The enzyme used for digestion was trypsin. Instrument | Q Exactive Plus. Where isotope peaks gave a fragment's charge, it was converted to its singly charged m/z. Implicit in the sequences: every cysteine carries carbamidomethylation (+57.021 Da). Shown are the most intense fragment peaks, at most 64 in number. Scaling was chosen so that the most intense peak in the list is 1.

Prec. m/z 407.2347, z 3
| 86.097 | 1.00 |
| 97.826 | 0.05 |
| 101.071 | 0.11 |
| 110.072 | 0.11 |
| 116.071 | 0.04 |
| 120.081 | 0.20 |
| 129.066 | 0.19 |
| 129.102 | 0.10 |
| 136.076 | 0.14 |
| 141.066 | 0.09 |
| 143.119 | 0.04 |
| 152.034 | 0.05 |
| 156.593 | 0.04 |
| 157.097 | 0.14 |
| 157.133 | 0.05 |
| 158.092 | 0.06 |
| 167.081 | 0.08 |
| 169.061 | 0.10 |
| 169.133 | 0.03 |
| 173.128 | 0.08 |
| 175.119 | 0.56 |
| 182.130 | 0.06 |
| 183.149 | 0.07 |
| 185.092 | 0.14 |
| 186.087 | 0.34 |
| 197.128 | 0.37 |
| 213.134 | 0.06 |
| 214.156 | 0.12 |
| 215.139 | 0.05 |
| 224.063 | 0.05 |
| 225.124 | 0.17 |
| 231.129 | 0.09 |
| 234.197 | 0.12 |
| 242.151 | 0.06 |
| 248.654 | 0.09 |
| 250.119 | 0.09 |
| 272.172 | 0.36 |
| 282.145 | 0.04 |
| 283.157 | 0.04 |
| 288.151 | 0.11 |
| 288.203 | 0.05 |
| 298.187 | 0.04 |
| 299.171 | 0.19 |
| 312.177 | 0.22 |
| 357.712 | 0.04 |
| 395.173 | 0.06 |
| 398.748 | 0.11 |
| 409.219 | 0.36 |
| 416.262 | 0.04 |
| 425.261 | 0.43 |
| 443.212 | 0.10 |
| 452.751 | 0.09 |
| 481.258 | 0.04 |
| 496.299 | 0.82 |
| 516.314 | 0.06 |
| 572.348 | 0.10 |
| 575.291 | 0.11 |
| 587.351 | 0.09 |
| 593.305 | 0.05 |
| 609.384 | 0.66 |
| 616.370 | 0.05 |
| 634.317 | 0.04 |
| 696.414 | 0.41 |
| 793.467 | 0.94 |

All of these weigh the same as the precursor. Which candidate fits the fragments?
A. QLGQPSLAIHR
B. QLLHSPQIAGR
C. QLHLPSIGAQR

The peptide is QLGQPSLAIHR (A).

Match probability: 0.99
Interpreted peaks:
imm(L/I) 86.097
y7 793.467
y4 496.299
y5 609.384
y1 175.119
y3 425.261
y6 696.414
b4-H2O 409.219
int(GQ) 186.087
y2 312.177
b3 299.171
b2-NH3 225.124
int(PS) 185.092
int(PS-CO) 157.097
a2 214.156
imm(H) 110.072
a1 101.071
y8-NH3++ 452.751
y4++ 248.654
int(PS-H2O) 167.081
b2 242.151
y3++ 213.134
y1-NH3 158.092
b6-H2O 593.305
y2++ 156.593
b3-NH3 282.145